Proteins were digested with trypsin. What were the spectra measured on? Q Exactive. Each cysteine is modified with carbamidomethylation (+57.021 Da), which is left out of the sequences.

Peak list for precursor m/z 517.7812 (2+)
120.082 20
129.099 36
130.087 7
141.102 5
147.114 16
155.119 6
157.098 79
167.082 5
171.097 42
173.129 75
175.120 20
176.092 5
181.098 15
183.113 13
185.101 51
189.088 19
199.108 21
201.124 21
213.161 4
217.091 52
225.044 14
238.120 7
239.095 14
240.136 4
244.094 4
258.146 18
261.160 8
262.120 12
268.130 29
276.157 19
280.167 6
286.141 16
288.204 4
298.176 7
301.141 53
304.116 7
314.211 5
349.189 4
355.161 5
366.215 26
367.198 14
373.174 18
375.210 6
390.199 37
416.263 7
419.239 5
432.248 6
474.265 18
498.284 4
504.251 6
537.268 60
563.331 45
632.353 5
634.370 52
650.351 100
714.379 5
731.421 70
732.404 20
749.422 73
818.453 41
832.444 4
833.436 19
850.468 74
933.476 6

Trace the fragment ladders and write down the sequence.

The 2+ precursor at m/z 517.7812 corresponds to a neutral mass of 1033.548 Da.

y-ion ladder, read starting at the C-terminus, from H2O plus a proton (19.018):
y1 147.114: +128.096 = K
y2 276.157: +129.043 = E
y3 390.199: +114.042 = N
y4 537.268: +147.069 = F
y5 650.351: +113.083 = L/I
y6 749.422: +99.071 = V
y7 850.468: +101.046 = T
Mass difference, last y ion to MH+: 184.09 = tentatively P + S, order unknown

From these steps alone: [184.09 Da]TVLFNEK. Any L could be I.

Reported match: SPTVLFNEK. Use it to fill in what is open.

Gap 184.09 -> SP (184.085)
Total: 1033.544 Da calculated, 1033.548 Da from the precursor.

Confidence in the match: very strong
Peak annotations: 147.11 y1; 276.16 y2; 390.20 y3; 537.27 y4; 650.35 y5; 749.42 y6; 375.21 y6 2+; 850.47 y7; 474.27 y8 2+; 286.14 b3; 130.09 y1-NH3; 373.17 y3-NH3; 732.40 y6-NH3; 833.44 y7-NH3; 167.08 b2-H2O; 268.13 b3-H2O; 367.20 b4-H2O; 157.10 a2; 258.15 a3; 173.13 internal-TV-CO; 181.10 internal-PT-H2O; 183.11 internal-TV-H2O; 199.11 internal-PT; 201.12 internal-TV; 213.16 internal-VL; 244.09 internal-NE; 261.16 internal-LF; 262.12 internal-FN; 280.17 internal-PTV-H2O; 298.18 internal-PTV; 314.21 internal-TVL; 120.08 imm. F
Probably co-isolated: TDSPAFQLR [z=2] - 175.12 y1; 288.20 y2; 304.12 b3; 416.26 y3; 563.33 y4; 634.37 y5; 731.42 y6; 818.45 y7; 933.48 y8